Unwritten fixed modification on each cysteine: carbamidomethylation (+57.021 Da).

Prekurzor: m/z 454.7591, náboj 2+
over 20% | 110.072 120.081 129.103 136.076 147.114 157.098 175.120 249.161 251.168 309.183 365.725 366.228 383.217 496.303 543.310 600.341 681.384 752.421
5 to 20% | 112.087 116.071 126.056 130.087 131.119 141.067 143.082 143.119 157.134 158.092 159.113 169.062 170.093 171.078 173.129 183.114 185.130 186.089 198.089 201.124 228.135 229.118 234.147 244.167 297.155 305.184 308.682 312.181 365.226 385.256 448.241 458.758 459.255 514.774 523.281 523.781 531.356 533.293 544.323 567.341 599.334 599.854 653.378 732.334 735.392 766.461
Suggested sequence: GVANALAHR, high
PTMs: none; Theoretical neutral mass: 907.4988 Da; Error: +5.3 ppm; Bonds covered: 7 of 8; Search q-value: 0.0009; Specificity: one end was not made by the enzyme
Interpreted peaks:
y1: 175.120
y2: 312.181
y3: 383.217
y4: 496.303
y5: 567.341
y6: 681.384
y7: 752.421
b2: 157.098
b3: 228.135
y1-NH3: 158.092
y7-NH3: 735.392
a2: 129.103
immonium H: 110.072
immonium R-NH3: 112.087

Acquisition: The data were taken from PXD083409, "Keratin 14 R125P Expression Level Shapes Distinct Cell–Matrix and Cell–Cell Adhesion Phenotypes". Sampled organism(s): Homo sapiens. Proteolysis: trypsin. These spectra were measured on Q Exactive HF.